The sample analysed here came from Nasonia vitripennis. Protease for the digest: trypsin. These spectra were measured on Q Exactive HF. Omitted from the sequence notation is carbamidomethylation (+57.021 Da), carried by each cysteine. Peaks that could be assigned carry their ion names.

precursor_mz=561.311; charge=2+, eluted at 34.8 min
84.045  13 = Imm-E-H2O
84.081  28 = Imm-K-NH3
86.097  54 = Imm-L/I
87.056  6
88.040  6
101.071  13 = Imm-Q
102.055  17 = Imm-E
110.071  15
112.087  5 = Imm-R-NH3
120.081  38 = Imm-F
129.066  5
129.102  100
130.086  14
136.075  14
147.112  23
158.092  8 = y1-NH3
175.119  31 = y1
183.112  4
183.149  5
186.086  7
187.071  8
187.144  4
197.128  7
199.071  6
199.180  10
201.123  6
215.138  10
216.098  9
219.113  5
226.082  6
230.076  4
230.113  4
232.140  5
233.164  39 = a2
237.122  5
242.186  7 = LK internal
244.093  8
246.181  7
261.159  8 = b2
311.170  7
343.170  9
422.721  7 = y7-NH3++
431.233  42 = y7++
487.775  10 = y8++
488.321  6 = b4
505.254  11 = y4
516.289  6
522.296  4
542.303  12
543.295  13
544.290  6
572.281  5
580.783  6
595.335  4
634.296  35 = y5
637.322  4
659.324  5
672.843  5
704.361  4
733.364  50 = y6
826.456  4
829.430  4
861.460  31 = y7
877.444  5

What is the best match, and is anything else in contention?
1) FLKVEQMAR: 99%